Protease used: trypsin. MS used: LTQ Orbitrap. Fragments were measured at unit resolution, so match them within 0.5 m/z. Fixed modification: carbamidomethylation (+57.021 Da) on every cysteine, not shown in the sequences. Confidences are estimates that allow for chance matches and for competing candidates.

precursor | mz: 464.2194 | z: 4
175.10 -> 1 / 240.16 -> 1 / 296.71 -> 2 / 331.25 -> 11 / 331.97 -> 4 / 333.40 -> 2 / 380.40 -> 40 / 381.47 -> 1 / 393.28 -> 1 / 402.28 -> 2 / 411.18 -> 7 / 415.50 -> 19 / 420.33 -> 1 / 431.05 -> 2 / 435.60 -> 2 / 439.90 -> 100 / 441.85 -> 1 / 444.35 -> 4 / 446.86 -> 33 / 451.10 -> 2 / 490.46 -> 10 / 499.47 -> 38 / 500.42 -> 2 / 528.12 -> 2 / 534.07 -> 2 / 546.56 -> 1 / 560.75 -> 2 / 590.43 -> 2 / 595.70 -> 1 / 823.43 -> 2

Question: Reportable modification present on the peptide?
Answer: Yes, the peptide has phosphorylation on S4 and phosphorylation on S6.

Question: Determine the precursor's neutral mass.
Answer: From (m/z − 1.00728) × 4 we get 1852.848 Da.

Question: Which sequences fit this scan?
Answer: RRPS[Phospho]LS[Phospho]PPPPYRDR
Estimated confidence: 99%
Runners-up: none close

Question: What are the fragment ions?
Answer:
y8+++	333.40
b6-H3PO4++	380.40
parent-H3PO4++++	439.90
y7++	451.10
y8-H2O++	490.46
y8++	499.47
b13-H3PO4+++	528.12
y10-H3PO4++	590.43

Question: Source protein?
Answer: Serrate RNA effector molecule (SE, Q9ZVD0), residues 87 to 100 (other genes whose proteins hold it: 1).

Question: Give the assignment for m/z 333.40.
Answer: At m/z 333.40 the ion is y8+++, which denotes the last 8 residues (PPPPYRDR), charge 3+.

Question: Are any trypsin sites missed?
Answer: 2, after R1 and R12.

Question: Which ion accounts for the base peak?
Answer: Ion parent-H3PO4++++ is the peak at m/z 439.90: the whole peptide after loss of phosphoric acid.